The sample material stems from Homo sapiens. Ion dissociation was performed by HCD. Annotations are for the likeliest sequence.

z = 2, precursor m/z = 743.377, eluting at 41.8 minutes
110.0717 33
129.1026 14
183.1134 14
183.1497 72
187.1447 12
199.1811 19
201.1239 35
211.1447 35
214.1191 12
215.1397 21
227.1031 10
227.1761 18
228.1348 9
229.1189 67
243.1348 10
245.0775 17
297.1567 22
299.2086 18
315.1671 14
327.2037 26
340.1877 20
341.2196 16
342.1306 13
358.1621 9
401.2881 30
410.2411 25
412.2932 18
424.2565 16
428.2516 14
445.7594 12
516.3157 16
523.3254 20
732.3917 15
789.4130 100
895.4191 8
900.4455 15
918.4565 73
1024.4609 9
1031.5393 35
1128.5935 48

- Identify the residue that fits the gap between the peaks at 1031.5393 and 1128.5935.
  The gap comes to 97.0542. The residue that fits is proline (P), residue mass 97.0528.

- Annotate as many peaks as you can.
  183.1497 (int. PL-CO), 201.1239 (a2), 211.1447 (int. PL), 215.1397 (int. LE-CO), 227.1031 (int. EP), 227.1761 (y2-H2O), 229.1189 (b2), 243.1348 (int. LE), 245.0775 (int. DE), 340.1877 (int. EPL), 342.1306 (int. DEP), 358.1621 (b3), 401.2881 (y3), 516.3157 (y4), 732.3917 (y6), 789.4130 (y7), 900.4455 (y8-H2O), 918.4565 (y8), 1031.5393 (y9), 1128.5935 (y10)

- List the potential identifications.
  IDEPLEGSEDRII
Match confidence: confident